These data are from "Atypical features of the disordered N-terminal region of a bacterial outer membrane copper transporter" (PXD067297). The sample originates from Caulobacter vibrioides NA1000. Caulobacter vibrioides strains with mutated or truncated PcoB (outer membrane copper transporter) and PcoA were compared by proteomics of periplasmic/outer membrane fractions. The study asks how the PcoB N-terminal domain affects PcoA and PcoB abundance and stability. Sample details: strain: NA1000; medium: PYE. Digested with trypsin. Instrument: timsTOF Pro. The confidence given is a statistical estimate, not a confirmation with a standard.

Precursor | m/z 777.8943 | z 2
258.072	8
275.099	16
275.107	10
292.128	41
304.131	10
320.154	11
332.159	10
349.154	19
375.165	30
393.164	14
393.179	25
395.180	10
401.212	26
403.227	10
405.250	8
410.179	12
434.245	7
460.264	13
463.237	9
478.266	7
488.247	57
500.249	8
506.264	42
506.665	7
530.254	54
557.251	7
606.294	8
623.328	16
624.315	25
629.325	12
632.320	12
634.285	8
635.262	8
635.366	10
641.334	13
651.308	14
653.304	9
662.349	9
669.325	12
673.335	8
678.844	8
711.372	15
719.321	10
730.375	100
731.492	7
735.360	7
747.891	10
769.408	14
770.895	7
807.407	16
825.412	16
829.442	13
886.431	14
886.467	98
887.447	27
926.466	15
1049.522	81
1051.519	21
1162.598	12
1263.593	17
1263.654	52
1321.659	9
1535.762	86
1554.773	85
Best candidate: YQTLYGVTVEPER [very strong]
Theoretical neutral mass: 1553.7726 Da
Mass error: +0.9 ppm
Explained intensity: 62%
Protein match: Aminotransferase (CCNA_02539, A0A0H3CCD5)
Position in protein: 72-84
Protein's organism: Caulobacter vibrioides
Neutral mass: 1553.774 Da
Residues whose order the peaks leave open: Y1-Q2, P11-R13
Ions assigned:
ion	m/z
y6+	730.375
y8+	886.467
precursor+	1554.773
y9+	1049.522
b4-H2O+	488.247
y4+	530.254
y11+	1263.654
b4+	506.264
b2+	292.128
b3-H2O+	375.165
y3+	401.212
b3+	393.179
b2-NH3+	275.099
b7+	825.412
b7-H2O+	807.407
y11-H2O++	623.328
b8+	926.466
b5-H2O+	651.308
y7+	829.442
a5+	641.334
y5+	629.325
b5+	669.325
y10+	1162.598
a4+	478.266